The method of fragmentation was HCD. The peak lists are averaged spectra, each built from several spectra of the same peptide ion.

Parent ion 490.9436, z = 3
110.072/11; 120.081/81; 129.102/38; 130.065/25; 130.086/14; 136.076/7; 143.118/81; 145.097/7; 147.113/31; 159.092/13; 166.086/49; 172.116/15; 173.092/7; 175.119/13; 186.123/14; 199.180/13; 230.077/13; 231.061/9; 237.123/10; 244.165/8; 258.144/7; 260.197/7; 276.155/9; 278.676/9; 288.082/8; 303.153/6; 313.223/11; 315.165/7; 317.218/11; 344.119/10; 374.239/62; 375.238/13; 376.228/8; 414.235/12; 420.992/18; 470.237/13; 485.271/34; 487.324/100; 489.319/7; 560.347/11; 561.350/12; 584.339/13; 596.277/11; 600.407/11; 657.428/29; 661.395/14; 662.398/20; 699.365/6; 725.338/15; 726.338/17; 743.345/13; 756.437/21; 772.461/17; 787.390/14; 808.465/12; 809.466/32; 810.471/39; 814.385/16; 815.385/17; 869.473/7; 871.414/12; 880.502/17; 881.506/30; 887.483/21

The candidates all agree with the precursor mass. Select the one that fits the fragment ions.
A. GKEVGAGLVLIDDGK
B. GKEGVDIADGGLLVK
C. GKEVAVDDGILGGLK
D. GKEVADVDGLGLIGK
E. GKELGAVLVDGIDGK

Pick C, GKEVAVDDGILGGLK. b and y ions matched: 4 for A, 5 for B, 18 for C, 14 for D and 4 for E.

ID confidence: almost certain
Fragment ions: 147.113 -> y1+ +K, 260.197 -> y2+ +L, 317.218 -> y3+ +G, 374.239 -> y4+ +G, 487.324 -> y5+ +L, 244.165 -> y5++, 600.407 -> y6+ +I, 657.428 -> y7+ +G, 772.461 -> y8+ +D, 887.483 -> y9+ +D, 186.123 -> b2+ +GK, 315.165 -> b3+ +E, 414.235 -> b4+ +V, 485.271 -> b5+ +A, 584.339 -> b6+ +V, 699.365 -> b7+ +D, 814.385 -> b8+ +D, 871.414 -> b9+ +G, 129.102 -> y1-H2O+, 130.086 -> y1-NH3+, 869.473 -> y9-H2O+, 288.082 -> DDG internal, 375.238 -> y4+ M+1